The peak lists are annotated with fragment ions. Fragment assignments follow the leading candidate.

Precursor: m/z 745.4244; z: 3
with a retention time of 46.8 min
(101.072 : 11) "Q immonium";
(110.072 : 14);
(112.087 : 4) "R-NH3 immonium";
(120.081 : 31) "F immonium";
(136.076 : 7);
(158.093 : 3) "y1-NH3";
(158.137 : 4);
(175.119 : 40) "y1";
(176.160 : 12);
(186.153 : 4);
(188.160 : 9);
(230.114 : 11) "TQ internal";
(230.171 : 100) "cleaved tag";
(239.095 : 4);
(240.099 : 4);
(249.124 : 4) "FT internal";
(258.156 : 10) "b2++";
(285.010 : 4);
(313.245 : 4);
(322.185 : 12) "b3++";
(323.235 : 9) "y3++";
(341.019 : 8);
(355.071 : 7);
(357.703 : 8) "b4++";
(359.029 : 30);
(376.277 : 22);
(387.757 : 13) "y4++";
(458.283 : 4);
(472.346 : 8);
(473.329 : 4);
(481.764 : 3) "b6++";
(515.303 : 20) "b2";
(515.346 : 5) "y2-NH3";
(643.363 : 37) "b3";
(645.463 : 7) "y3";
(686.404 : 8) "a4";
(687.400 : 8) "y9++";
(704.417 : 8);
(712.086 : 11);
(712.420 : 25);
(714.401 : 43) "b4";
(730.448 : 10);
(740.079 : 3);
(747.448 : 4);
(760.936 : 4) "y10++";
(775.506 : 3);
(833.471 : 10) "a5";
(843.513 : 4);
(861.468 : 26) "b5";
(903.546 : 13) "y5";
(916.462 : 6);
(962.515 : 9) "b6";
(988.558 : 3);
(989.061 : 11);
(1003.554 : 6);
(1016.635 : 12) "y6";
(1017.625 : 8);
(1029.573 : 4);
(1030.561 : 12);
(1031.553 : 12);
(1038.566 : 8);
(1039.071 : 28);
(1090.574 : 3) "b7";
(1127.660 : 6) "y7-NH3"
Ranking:
  (+229.16)-GK(+100.02)QAFTQQIEELK(+229.16)R (probable, 90%)
Molecular formula: C93[13C]8H166N24[15N]2O30 | Measured neutral mass: 2233.251 Da

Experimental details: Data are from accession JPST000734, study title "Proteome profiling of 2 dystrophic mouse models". This sample is of Mus musculus origin. Sample conditions: strain: C57BL/6 background; material: tibialis anterior muscle; health: mixed: healthy and Duchenne muscular dystrophy models; time: 80 weeks of age; multiplexed genotypes: wild type, mdx, mdx52 (3 mice each); fraction: IEF fraction 66. For digestion, trypsin was used. Fragmentation: HCD; instrument: Q Exactive.